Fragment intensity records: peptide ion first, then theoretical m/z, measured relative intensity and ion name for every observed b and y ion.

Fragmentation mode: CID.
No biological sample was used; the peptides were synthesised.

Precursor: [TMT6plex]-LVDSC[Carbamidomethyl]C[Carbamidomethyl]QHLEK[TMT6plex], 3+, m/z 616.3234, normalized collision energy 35
m/z 343.25, intensità 9 [b1]
m/z 376.28, intensità 53 [y1]
m/z 378.23, intensità 21 [y4++]
m/z 442.32, intensità 10 [b2]
m/z 505.32, intensità 100 [y2]
m/z 522.28, intensità 6 [y6++]
m/z 557.35, intensità 71 [b3]
m/z 602.29, intensità 7 [y7++]
m/z 618.40, intensità 5 [y3]
m/z 644.38, intensità 10 [b4]
m/z 645.81, intensità 57 [y8++]
m/z 671.83, intensità 40 [b9++]
m/z 703.32, intensità 7 [y9++]
m/z 736.35, intensità 29 [b10++]
m/z 752.86, intensità 14 [y10++]
m/z 755.46, intensità 33 [y4]
m/z 804.41, intensità 20 [b5]
m/z 883.52, intensità 3 [y5]
m/z 964.44, intensità 13 [b6]
m/z 1043.55, intensità 2 [y6]
m/z 1092.50, intensità 47 [b7]

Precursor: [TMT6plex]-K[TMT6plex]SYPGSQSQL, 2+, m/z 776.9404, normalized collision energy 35
m/z 496.30, intensità 3 [b5++]
m/z 539.82, intensità 6 [b6++]
m/z 562.28, intensità 1 [y5]
m/z 587.43, intensità 12 [b1]
m/z 603.85, intensità 36 [b7++]
m/z 647.36, intensità 31 [b8++]
m/z 674.46, intensità 9 [b2]
m/z 711.39, intensità 100 [b9++]
m/z 716.36, intensità 38 [y7]
m/z 837.52, intensità 41 [b3]
m/z 879.42, intensità 4 [y8]
m/z 966.45, intensità 1 [y9]
m/z 991.60, intensità 5 [b5]
m/z 1078.63, intensità 6 [b6]
m/z 1206.69, intensità 9 [b7]
m/z 1293.72, intensità 5 [b8]

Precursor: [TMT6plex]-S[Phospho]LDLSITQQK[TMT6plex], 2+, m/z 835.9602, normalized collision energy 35
m/z 376.28, intensità 23 [y1]
m/z 397.17, intensità 10 [b1]
m/z 504.33, intensità 14 [y2]
m/z 510.25, intensità 1 [b2]
m/z 523.82, intensità 2 [y7++]
m/z 625.28, intensità 40 [b3]
m/z 632.39, intensità 12 [y3]
m/z 637.88, intensità 2 [y9++]
m/z 733.44, intensità 51 [y4]
m/z 738.36, intensità 31 [b4]
m/z 825.40, intensità 2 [b5]
m/z 846.52, intensità 19 [y5]
m/z 933.56, intensità 41 [y6]
m/z 938.48, intensità 2 [b6]
m/z 1046.64, intensità 100 [y7]
m/z 1161.67, intensità 17 [y8]
m/z 1167.59, intensità 6 [b8]
m/z 1274.75, intensità 22 [y9]
m/z 1295.64, intensità 7 [b9]

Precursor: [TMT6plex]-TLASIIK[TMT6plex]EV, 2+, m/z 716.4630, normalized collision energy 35
m/z 331.22, intensità 17 [b1]
m/z 444.30, intensità 24 [b2]
m/z 515.34, intensità 29 [b3]
m/z 593.40, intensità 39 [b7++]
m/z 602.37, intensità 28 [b4]
m/z 604.39, intensità 29 [y3]
m/z 657.92, intensità 100 [b8++]
m/z 828.54, intensità 19 [b6]
m/z 830.55, intensità 13 [y5]
m/z 917.59, intensità 36 [y6]
m/z 988.62, intensità 32 [y7]
m/z 1101.71, intensità 23 [y8]
m/z 1185.80, intensità 1 [b7]